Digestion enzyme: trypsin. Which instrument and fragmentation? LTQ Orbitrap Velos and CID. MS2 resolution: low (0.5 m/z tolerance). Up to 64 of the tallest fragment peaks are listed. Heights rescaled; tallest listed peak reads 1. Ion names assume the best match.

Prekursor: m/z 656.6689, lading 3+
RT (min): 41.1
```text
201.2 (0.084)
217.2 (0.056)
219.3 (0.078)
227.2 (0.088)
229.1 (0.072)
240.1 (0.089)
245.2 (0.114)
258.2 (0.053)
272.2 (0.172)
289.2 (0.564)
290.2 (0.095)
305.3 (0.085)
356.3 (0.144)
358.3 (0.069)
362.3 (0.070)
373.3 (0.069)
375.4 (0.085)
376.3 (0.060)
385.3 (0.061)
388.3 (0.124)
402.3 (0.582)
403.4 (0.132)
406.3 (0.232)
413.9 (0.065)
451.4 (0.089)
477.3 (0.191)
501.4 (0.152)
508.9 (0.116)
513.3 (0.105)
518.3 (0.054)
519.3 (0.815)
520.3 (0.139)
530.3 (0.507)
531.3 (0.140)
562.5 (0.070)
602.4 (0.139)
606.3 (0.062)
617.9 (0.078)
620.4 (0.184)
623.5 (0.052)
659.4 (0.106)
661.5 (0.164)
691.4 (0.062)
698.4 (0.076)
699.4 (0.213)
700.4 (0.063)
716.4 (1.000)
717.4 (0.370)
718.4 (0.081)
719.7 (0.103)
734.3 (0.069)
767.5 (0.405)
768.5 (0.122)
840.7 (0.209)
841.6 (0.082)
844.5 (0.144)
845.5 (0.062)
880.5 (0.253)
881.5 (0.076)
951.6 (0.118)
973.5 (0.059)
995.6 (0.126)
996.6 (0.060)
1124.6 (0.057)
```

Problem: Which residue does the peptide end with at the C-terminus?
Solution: Arginine, R.

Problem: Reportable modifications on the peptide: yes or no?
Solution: Yes, namely an iTRAQ 8-plex tag on the N-terminus and oxidation on M4.

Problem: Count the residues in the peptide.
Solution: 14 residues in total.

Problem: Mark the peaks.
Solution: 289.2 -> y2 | 402.3 -> y3 | 530.3 -> y4 | 659.4 -> y5 | 716.4 -> y6 | 844.5 -> y7 | 973.5 -> y8 | 406.3 -> b1 | 519.3 -> b2 | 620.4 -> b3 | 767.5 -> b4 | 880.5 -> b5 | 995.6 -> b6 | 1124.6 -> b7 | 840.7 -> b12^2 | 272.2 -> y2-17 | 385.3 -> y3-17 | 513.3 -> y4-17 | 698.4 -> y6-18 | 699.4 -> y6-17 | 413.9 -> y7-18^2 | 501.4 -> b2-18 | 602.4 -> b3-18 | 617.9 -> b8-18^2 | 403.4 -> y3 13C | 520.3 -> b2 13C | 531.3 -> y4 13C | 700.4 -> y6-17 13C | 717.4 -> y6 13C | 768.5 -> b4 13C | 845.5 -> y7 13C | 881.5 -> b5 13C | 996.6 -> b6 13C

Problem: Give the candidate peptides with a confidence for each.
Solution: {"(+304.21)-TITM(+15.99)LDEQGEQLNR": "very strong, 99%"}

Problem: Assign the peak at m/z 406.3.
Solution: You are looking at b1 at m/z 406.3, which corresponds to the first residue (T), charge 1+.